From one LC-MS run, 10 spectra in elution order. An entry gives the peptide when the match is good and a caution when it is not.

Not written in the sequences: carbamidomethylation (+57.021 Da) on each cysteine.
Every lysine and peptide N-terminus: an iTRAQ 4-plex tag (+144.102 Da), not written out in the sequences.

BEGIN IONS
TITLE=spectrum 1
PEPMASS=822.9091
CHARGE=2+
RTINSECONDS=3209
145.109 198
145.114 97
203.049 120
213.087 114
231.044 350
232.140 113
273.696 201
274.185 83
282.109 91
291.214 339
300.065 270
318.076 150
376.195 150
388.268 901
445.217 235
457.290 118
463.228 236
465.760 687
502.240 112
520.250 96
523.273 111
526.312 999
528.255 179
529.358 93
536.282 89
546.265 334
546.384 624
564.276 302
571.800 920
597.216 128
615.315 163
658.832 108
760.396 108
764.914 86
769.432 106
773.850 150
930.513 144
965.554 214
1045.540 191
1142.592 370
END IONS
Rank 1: SSGSTPVTAASS[Phospho]PK [high] or SSGSTPVTAAS[Phospho]SPK [very low] or SSGSTPVT[Phospho]AASSPK [very low]
Precursor mass error: +1.5 ppm
Peak annotations for the leading candidate:
m/z 388.268: y2+
m/z 291.214: y1+
m/z 546.265: b5-H2O+
m/z 564.276: b5+
m/z 463.228: b4+
m/z 445.217: b4-H2O+
m/z 145.109: whole tag
m/z 376.195: b3+
m/z 457.290: y3-H3PO4+
m/z 232.140: b1+
m/z 760.396: b7+
m/z 536.282: a5+
m/z 274.185: y1-NH3+

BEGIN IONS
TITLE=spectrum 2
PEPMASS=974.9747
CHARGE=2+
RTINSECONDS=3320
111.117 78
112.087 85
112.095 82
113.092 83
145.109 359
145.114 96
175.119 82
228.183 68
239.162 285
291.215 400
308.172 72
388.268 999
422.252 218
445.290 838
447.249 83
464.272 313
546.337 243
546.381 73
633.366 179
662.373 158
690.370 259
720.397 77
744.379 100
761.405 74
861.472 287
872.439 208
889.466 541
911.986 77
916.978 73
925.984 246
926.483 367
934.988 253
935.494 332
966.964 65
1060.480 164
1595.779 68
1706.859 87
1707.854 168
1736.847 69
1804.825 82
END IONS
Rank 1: YRPEAQPY[Phospho]SSTGPK [moderate] or YRPEAQPYS[Phospho]STGPK [very low]
Peak annotations for the leading candidate:
m/z 388.268: y2+
m/z 445.290: y3+
m/z 889.466: b6+
m/z 291.215: y1+
m/z 926.483: p-H3PO4++ isotope
m/z 145.109: whole tag
m/z 464.272: b2+
m/z 861.472: a6+
m/z 690.370: b4+
m/z 925.984: p-H3PO4++
m/z 546.337: y4+
m/z 872.439: b6-NH3+
m/z 633.366: y5+
m/z 1060.480: y8+
m/z 662.373: a4+
m/z 744.379: b5-NH3+
m/z 112.087: imm. R-NH3
m/z 447.249: b2-NH3+
m/z 720.397: y6+
m/z 761.405: b5+
m/z 308.172: b1+

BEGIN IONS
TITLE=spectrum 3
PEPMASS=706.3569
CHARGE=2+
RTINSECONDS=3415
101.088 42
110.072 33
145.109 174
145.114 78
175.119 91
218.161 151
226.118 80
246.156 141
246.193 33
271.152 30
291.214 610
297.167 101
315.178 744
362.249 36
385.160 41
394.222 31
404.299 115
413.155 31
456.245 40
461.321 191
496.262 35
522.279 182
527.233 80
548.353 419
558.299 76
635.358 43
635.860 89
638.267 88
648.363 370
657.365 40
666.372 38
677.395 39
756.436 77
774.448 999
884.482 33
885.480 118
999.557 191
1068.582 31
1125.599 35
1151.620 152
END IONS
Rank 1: TS[Phospho]PQPESGIK [very high]
Precursor mass error: -0.5 ppm; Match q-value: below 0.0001
Peak annotations:
m/z 774.448: y6+
m/z 315.178: b2-H3PO4+
m/z 291.214: y1+
m/z 548.353: y4+
m/z 461.321: y3+
m/z 999.557: y8+
m/z 145.109: whole tag
m/z 218.161: a1+
m/z 246.156: b1+
m/z 885.480: y7-NH3+
m/z 404.299: y2+
m/z 638.267: b4+
m/z 226.118: int(PQ)
m/z 756.436: y6-H2O+
m/z 385.160: a2+
m/z 657.365: p-H3PO4++
m/z 677.395: y5+
m/z 1068.582: y9-H3PO4+
m/z 413.155: b2+

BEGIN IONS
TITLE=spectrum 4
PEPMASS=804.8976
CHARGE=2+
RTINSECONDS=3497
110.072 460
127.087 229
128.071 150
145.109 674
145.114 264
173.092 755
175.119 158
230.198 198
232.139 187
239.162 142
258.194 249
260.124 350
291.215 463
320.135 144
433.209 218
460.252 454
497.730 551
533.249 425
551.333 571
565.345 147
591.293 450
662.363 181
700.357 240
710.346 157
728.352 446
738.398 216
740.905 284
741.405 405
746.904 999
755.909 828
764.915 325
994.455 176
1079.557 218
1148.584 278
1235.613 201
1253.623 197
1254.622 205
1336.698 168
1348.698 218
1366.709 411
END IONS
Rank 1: LSSSSS[Phospho]REPYK [very low] or LSSS[Phospho]SSREPYK [very low] or LSSSS[Phospho]SREPYK [very low] or LSS[Phospho]SSSREPYK [very low]
Peak annotations for the leading candidate:
m/z 755.909: p-H3PO4++
m/z 145.109: whole tag
m/z 551.333: y3+
m/z 291.215: y1+
m/z 258.194: b1+
m/z 1079.557: y8-H3PO4+
m/z 1254.622: y10-H3PO4+ isotope
m/z 230.198: a1+
m/z 1253.623: y10-H3PO4+
m/z 662.363: y4-H2O+

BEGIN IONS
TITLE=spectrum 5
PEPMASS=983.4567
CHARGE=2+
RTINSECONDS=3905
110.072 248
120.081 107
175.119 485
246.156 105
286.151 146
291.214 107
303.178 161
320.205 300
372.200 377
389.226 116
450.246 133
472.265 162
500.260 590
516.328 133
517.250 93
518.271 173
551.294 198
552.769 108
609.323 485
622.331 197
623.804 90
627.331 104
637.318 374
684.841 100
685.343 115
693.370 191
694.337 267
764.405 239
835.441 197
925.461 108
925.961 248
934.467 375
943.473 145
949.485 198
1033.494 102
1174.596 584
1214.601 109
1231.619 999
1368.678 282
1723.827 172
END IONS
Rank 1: TGS[Phospho]QHGPQNAAAATFQR [very high]
Precursor mass error: +0.6 ppm; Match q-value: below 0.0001
Peak annotations:
m/z 1231.619: y12+
m/z 500.260: b4-H3PO4+
m/z 1174.596: y11+
m/z 175.119: y1+
m/z 372.200: b3-H3PO4+
m/z 934.467: p-H3PO4++
m/z 637.318: b5-H3PO4+
m/z 1368.678: y13+
m/z 694.337: b6-H3PO4+
m/z 110.072: imm. H
m/z 764.405: y7+
m/z 551.294: y4+
m/z 949.485: y9+
m/z 622.331: y5+
m/z 835.441: y8+
m/z 693.370: y6+
m/z 303.178: b2+
m/z 286.151: y2-NH3+
m/z 450.246: y3+
m/z 685.343: y13++ isotope
m/z 1214.601: y12-NH3+
m/z 552.769: b10-H3PO4++
m/z 120.081: imm. F
m/z 246.156: b1+
m/z 1033.494: b9-H3PO4+
m/z 684.841: y13++
m/z 517.250: b9-H3PO4++
m/z 623.804: b12-H3PO4++

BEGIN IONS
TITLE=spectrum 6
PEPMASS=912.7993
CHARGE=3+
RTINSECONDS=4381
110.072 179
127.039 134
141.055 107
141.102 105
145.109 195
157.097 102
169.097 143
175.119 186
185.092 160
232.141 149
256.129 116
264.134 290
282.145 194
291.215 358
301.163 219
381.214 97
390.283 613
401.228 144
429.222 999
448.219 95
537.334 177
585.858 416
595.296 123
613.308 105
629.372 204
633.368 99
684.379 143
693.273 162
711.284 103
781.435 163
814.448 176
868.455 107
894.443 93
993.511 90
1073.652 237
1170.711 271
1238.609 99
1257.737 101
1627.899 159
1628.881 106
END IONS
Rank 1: SS[Phospho]QPSPTTVPASDSPPAKQDVK [high]
Precursor mass error: +0.6 ppm
Peak annotations:
m/z 429.222: b3-H3PO4+
m/z 390.283: y2+
m/z 585.858: y8++
m/z 291.215: y1+
m/z 264.134: int(PSP-H2O)
m/z 1170.711: y8+
m/z 1073.652: y7+
m/z 301.163: b2-H3PO4+
m/z 629.372: y9++
m/z 145.109: whole tag
m/z 282.145: int(PSP)
m/z 537.334: y7++
m/z 814.448: y13++
m/z 781.435: int(PPAKQD)
m/z 693.273: b5-H2O+
m/z 185.092: int(PS)
m/z 1627.899: y13+
m/z 232.141: b1+
m/z 169.097: int(PA)
m/z 684.379: int(PAKQD)
m/z 256.129: int(PAS)
m/z 141.102: int(PA-CO)
m/z 613.308: b5-H3PO4+
m/z 711.284: b5+
m/z 157.097: int(PS-CO)
m/z 1257.737: y9+
m/z 633.368: y4+

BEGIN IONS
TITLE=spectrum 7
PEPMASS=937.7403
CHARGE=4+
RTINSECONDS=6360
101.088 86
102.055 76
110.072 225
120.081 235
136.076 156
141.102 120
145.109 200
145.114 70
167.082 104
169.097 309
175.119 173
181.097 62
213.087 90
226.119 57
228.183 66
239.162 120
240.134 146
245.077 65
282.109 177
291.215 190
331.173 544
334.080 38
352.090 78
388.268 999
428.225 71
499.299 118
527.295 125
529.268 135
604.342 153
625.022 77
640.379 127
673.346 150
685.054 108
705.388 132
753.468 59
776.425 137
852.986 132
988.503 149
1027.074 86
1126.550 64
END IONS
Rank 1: ADPVLLNNHSNLKPAPTVPAAPSS[Phospho]PDATSEPK [low] or ADPVLLNNHSNLKPAPT[Phospho]VPAAPSSPDATSEPK [very low] or ADPVLLNNHSNLKPAPTVPAAPS[Phospho]SPDATSEPK [very low] or ADPVLLNNHS[Phospho]NLKPAPTVPAAPSSPDATSEPK [very low]
Peak annotations for the leading candidate:
m/z 388.268: y2+
m/z 331.173: b2+
m/z 169.097: int(PA)
m/z 110.072: imm. H
m/z 145.109: whole tag
m/z 291.215: y1+
m/z 604.342: y4+
m/z 988.503: y8+
m/z 240.134: int(PAA)
m/z 776.425: y6+
m/z 529.268: y9-H3PO4++
m/z 705.388: y5+
m/z 852.986: b13++
m/z 640.379: b5+
m/z 527.295: b4+
m/z 141.102: int(PA-CO)
m/z 499.299: y3-H2O+
m/z 213.087: int(DP)
m/z 1027.074: b17-H2O++
m/z 352.090: int(PSS[Phospho])
m/z 625.022: b15+++
m/z 102.055: imm. E
m/z 428.225: b3+
m/z 753.468: b6+
m/z 334.080: int(PSS[Phospho]-H2O)

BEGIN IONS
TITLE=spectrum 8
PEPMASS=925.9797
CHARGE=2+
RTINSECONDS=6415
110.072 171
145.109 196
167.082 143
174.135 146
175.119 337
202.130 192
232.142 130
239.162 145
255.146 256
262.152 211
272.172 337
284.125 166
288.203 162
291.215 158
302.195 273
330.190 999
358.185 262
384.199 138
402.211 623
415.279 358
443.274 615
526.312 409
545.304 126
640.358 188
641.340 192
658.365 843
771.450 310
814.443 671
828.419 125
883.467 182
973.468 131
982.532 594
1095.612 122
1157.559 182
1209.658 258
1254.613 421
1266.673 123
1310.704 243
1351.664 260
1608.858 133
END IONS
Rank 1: GQLTNIVS[Phospho]PTAATTPR [very high]
Precursor mass error: +1.5 ppm
Peak annotations:
m/z 330.190: b2+
m/z 658.365: b5+
m/z 814.443: y8+
m/z 443.274: b3+
m/z 982.532: y10-H3PO4+
m/z 526.312: b4-H2O+
m/z 415.279: a3+
m/z 175.119: y1+
m/z 272.172: y2+
m/z 771.450: b6+
m/z 302.195: a2+
m/z 1209.658: y12-H3PO4+
m/z 255.146: y2-NH3+
m/z 1310.704: y13-H3PO4+
m/z 145.109: whole tag
m/z 641.340: b5-NH3+
m/z 202.130: b1+
m/z 640.358: b5-H2O+
m/z 883.467: y9-H3PO4+
m/z 174.135: a1+
m/z 545.304: y5+
m/z 1095.612: y11-H3PO4+

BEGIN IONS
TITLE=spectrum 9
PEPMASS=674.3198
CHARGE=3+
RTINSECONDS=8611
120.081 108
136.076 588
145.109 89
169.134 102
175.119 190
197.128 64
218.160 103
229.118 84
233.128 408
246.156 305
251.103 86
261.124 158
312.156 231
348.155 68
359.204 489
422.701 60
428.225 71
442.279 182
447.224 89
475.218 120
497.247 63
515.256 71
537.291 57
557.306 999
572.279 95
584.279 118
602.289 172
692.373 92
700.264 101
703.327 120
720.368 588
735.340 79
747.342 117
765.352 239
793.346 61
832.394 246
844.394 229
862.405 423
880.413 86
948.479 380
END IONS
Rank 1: TPVDYIDLPYSSS[Phospho]PSR [high]
Precursor mass error: +3.1 ppm
Peak annotations:
m/z 557.306: b4+
m/z 136.076: imm. Y
m/z 720.368: b5+
m/z 359.204: y3+
m/z 862.405: y8-H3PO4+
m/z 233.128: int(PY-CO)
m/z 948.479: b7+
m/z 246.156: b1+
m/z 765.352: y7-H3PO4+
m/z 312.156: int(PVD)
m/z 175.119: y1+
m/z 442.279: b3+
m/z 602.289: y6-H3PO4+
m/z 261.124: int(PY)
m/z 703.327: int(PVDYID)
m/z 475.218: int(PVDY)
m/z 218.160: a1+
m/z 169.134: int(PV-CO)
m/z 700.264: y6+
m/z 692.373: a5+
m/z 145.109: whole tag
m/z 251.103: int(YS)
m/z 229.118: int(ID)
m/z 515.256: y5-H3PO4+
m/z 428.225: y4-H3PO4+
m/z 348.155: int(PYS)
m/z 197.128: int(PV)

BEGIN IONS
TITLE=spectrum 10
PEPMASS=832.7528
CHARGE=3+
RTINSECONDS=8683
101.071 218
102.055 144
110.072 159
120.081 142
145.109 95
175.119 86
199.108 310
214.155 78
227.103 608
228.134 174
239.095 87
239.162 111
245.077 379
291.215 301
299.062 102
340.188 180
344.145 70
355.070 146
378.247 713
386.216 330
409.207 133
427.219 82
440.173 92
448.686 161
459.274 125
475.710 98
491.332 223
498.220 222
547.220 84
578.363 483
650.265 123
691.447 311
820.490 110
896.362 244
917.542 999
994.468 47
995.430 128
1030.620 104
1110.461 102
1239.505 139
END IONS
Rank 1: ATS[Phospho]PSNNVDEVQIPEISLSK [high] or AT[Phospho]SPSNNVDEVQIPEISLSK [very low]
Precursor mass error: -1.4 ppm; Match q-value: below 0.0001
Peak annotations for the leading candidate:
m/z 917.542: y7+
m/z 378.247: y2+
m/z 227.103: int(PE)
m/z 578.363: y4+
m/z 245.077: int(DE)
m/z 386.216: b3-H3PO4+
m/z 691.447: y5+
m/z 199.108: int(PE-CO)
m/z 291.215: y1+
m/z 896.362: b7+
m/z 491.332: y3+
m/z 101.071: imm. Q
m/z 340.188: int(IPE)
m/z 228.134: int(VQ)
m/z 102.055: imm. E
m/z 1239.505: b10+
m/z 995.430: b8+
m/z 459.274: y7++
m/z 650.265: b5-H2O+
m/z 820.490: y6+
m/z 1030.620: y8+
m/z 1110.461: b9+
m/z 145.109: whole tag
m/z 427.219: int(PEIS)
m/z 344.145: int(VDE)

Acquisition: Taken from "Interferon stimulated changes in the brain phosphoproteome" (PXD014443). The sample originates from Mus musculus. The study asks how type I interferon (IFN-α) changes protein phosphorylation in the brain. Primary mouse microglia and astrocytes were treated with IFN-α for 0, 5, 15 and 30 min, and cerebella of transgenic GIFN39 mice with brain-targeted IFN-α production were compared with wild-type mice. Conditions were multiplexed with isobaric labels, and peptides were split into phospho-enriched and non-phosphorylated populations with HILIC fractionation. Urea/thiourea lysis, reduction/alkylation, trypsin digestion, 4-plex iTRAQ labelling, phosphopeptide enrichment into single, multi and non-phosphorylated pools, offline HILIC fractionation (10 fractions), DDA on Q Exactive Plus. The sample: material: primary astrocytes; extract: singly phosphorylated peptides; fraction: 2. The proteins underwent trypsin digestion.